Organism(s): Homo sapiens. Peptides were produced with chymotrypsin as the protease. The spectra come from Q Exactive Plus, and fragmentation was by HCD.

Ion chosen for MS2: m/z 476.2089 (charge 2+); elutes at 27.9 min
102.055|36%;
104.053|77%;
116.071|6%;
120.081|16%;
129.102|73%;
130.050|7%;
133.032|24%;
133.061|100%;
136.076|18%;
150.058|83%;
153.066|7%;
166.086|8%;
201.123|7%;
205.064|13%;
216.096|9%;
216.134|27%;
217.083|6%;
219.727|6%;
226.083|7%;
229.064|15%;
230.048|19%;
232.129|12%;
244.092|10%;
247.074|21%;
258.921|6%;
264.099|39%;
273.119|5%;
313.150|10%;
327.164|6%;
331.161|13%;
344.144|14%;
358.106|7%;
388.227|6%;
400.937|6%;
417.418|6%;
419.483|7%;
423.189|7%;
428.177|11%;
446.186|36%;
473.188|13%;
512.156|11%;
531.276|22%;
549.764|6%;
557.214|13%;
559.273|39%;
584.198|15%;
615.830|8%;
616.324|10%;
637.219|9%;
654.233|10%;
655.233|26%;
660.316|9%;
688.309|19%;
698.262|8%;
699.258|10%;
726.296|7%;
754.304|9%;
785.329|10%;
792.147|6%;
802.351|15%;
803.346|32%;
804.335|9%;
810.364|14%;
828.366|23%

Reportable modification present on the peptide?
No, there is none to report.

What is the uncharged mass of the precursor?
950.403 Da, where the mass equals 2 times (m/z − 1.00728).

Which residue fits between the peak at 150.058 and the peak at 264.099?
The difference is 114.041, which corresponds to asparagine (N), residue mass 114.043.

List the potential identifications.
SKDDIENM, 99%

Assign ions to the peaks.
[(102.06, "Imm-E"), (104.05, "Imm-M"), (150.06, "y1"), (216.13, "b2"), (247.07, "y2-NH3"), (264.10, "y2"), (313.15, "b3-H2O"), (331.16, "b3"), (344.14, "internal-DDI"), (428.18, "b4-H2O"), (446.19, "b4"), (473.19, "internal-DDIE"), (531.28, "a5"), (559.27, "b5"), (660.32, "a6"), (688.31, "b6"), (785.33, "b7-NH3"), (802.35, "b7")]

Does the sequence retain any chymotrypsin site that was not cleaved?
No, none.

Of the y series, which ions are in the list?
y1 and y2.